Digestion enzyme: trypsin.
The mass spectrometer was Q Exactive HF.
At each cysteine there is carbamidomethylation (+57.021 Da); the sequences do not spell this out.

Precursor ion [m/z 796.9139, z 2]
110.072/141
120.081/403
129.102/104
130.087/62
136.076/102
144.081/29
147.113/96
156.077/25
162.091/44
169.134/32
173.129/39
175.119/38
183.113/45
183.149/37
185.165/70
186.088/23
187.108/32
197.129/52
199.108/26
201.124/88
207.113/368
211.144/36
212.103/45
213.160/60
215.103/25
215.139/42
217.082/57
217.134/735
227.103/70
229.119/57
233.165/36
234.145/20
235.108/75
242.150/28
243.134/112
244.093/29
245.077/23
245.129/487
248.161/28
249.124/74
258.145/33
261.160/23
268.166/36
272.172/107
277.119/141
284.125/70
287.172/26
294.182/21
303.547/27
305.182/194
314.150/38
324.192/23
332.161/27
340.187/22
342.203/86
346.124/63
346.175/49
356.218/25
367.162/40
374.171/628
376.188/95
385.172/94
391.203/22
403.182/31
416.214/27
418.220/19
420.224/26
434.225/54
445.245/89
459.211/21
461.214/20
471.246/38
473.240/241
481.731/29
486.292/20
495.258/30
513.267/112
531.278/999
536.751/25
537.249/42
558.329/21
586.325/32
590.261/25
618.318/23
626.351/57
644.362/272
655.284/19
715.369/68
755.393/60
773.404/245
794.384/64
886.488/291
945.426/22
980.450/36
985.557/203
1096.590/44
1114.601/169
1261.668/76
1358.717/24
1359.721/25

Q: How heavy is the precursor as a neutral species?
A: 1591.813 Da, found by subtracting 1.00728 from the m/z and multiplying the difference by 2.

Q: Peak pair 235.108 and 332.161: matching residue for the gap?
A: The gap is 97.053, which matches proline (P), residue mass 97.053.

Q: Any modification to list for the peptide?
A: No reportable modification.

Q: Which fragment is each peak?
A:
ion	m/z
y5	531.278
internal FP-CO	217.134
internal PFE	374.171
internal FP	245.129
imm. F	120.081
a2	207.113
y8	886.488
y6	644.362
y7	773.404
internal PFEV	473.240
y9	985.557
y3	305.182
y10	1114.601
internal FE	277.119
internal IE	243.134
y5-H2O	513.267
y1-H2O	129.102
y1	147.113
internal FEV	376.188
internal PEGT	385.172
internal EV-CO	201.124
internal EVI	342.203
y11	1261.668
b2	235.108
internal FE-CO	249.124
internal VI-CO	185.165
internal PEG	284.125
internal PE	227.103
internal PFEVIE	715.369
y1-NH3	130.087
y7-H2O	755.393
internal VI	213.160
y6-H2O	626.351
internal EV	229.119
y4	434.225
y10-H2O	1096.590
internal IE-CO	215.139
internal EVIE	471.246
b3-H2O	314.150
internal LP-CO	183.149
internal LP	211.144
internal PFEVI	586.325
y2	248.161
y4-H2O	416.214
b3	332.161
y3-H2O	287.172
internal PE-CO	199.108
internal IEL	356.218
y12 iso1	1359.721
b5-H2O	590.261
y12	1358.717
internal EVI-H2O	324.192
internal ELP	340.187
b4-H2O	461.214

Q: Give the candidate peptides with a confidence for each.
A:
1. SFPFEVIELPEGTK | confident

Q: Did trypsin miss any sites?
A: There are none.